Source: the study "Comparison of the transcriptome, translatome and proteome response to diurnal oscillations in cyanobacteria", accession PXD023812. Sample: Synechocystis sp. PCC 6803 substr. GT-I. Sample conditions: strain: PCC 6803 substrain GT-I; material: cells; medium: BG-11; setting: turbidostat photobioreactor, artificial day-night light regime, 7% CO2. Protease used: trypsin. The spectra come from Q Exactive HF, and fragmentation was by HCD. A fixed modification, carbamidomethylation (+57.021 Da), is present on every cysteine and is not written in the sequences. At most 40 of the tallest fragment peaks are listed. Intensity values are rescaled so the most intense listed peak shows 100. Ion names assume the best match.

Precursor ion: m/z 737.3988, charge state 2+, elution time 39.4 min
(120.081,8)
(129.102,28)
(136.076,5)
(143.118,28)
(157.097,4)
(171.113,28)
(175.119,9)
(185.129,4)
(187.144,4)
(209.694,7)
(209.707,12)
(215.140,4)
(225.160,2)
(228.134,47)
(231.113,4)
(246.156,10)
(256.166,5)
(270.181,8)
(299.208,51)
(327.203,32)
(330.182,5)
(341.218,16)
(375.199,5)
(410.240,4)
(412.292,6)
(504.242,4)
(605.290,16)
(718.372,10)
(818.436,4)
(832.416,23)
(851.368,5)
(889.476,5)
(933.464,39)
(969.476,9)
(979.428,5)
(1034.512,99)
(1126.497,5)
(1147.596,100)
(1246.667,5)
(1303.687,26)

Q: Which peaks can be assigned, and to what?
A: y1 175.119; y2 246.156; y3 375.199; y4 504.242; y5 605.290; y6 718.372; y7 832.416; y8 933.464; y9 1034.512; y10 1147.596; y11 1246.667; y12 1303.687; b2 171.113; b3 228.134; b4 327.203; a2 143.118; a4 299.208; internal-VG-CO 129.102; internal-VG 157.097; internal-IT-CO 187.144; internal-IT 215.140; internal-VGV 256.166; internal-GVI 270.181

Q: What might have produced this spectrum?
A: AVGVITTNLTEEAR
Estimated probability: 99%